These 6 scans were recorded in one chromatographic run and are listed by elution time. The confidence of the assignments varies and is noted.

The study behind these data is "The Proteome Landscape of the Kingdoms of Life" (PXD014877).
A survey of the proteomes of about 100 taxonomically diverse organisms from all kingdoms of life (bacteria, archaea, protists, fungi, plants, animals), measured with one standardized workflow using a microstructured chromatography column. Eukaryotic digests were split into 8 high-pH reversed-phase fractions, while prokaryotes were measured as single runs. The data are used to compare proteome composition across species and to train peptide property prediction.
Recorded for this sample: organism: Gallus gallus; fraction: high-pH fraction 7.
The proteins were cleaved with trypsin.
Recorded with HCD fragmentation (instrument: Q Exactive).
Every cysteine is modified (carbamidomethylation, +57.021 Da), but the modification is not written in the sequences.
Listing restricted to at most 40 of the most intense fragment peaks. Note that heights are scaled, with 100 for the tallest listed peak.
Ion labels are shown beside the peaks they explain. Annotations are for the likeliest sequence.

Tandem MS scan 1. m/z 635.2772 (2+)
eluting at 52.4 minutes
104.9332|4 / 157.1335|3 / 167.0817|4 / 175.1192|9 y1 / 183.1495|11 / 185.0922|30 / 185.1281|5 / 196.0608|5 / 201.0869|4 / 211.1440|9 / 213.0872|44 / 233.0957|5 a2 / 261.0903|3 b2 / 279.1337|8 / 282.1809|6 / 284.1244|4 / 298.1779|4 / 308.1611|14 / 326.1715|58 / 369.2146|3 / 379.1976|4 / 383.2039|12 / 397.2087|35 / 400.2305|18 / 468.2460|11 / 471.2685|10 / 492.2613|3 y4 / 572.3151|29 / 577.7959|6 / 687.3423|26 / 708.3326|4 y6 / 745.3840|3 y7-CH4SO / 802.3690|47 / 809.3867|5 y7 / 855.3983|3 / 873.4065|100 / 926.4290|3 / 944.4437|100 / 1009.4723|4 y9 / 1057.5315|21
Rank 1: EMAETTN(+0.98)GM(+15.99)LR (0.40)

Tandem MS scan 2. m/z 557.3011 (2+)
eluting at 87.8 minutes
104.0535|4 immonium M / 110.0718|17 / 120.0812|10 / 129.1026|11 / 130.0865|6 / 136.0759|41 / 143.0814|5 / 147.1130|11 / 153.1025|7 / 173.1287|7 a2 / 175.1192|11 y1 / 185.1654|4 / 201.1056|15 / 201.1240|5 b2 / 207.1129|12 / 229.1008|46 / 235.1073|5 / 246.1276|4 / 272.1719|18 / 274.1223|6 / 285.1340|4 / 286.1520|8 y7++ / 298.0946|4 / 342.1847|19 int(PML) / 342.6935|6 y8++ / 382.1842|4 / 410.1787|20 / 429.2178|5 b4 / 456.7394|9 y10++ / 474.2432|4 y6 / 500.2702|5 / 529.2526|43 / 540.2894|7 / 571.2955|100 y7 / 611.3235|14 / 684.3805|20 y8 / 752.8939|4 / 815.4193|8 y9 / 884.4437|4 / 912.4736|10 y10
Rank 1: LSPMLPGAGGGR as its M+1 isotope (0.99)
Backbone bonds with an ion: 6 of 11
Taxon: Gallus gallus

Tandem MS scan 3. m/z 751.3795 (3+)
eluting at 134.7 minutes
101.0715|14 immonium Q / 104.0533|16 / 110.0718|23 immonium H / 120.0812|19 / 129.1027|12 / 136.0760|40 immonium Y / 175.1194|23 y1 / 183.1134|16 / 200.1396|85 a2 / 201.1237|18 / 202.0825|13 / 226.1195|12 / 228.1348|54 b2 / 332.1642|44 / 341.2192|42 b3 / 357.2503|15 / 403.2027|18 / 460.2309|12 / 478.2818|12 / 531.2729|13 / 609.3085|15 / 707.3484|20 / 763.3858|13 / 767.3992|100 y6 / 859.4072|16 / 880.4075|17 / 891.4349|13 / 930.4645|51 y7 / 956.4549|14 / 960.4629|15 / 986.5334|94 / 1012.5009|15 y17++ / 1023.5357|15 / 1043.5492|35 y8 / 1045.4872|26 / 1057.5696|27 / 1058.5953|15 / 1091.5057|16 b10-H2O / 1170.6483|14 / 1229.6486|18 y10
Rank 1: NLLYSSQSESVLYPVCHVR as its M+1 isotope (0.90)
Backbone bonds with an ion: 7 of 18
Taxon: Gallus gallus

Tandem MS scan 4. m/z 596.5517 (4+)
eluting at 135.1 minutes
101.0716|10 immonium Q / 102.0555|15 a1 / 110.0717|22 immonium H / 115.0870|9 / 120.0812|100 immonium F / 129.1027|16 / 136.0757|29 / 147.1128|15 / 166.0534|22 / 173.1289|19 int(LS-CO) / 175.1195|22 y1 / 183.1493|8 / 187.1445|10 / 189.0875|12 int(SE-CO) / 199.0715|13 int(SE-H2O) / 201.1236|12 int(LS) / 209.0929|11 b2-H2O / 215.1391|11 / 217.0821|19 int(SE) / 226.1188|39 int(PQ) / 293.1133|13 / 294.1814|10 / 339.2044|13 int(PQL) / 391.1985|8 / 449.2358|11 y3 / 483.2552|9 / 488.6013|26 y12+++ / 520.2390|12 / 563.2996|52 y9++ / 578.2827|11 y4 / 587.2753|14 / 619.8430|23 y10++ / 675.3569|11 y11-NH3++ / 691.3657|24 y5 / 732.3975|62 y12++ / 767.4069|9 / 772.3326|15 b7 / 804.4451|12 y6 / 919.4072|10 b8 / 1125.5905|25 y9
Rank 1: EPLSESEFPQLPSHLLEHHR as its M+1 isotope (0.90)
Backbone bonds with an ion: 9 of 19

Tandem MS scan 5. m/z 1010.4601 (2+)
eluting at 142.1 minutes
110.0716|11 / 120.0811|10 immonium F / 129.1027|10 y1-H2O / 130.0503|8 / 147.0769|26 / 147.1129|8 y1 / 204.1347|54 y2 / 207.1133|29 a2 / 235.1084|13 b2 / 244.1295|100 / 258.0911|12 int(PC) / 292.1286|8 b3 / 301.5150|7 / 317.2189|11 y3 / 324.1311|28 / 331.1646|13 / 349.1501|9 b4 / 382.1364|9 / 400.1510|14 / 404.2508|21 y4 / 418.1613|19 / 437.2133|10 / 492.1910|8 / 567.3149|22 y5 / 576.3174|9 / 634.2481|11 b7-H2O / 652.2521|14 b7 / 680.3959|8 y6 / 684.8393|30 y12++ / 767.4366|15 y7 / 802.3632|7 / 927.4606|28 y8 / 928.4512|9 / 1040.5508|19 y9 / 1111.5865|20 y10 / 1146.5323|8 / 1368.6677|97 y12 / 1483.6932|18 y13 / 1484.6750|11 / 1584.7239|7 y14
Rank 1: SFGGSTDPCALCSLYSIGK (0.99)
Error: -1.0 ppm
Backbone bonds with an ion: 16 of 18
Taxon: Gallus gallus

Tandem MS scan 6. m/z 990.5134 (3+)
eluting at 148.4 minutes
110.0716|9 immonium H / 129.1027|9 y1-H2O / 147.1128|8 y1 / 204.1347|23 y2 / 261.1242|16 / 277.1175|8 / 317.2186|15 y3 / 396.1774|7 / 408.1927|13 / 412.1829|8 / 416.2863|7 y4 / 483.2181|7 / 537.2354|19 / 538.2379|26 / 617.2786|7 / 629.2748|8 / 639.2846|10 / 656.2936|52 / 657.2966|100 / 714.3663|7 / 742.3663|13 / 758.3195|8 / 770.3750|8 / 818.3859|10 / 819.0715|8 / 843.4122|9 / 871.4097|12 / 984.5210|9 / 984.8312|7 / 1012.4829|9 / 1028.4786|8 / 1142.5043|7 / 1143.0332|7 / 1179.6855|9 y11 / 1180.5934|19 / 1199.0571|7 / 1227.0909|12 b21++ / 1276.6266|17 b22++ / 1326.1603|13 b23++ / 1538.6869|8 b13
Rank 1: EGSPILRPYYCSDLHHEVELGVVIGK as its M+2 isotope (0.90)
Backbone bonds with an ion: 7 of 25
Taxon: Gallus gallus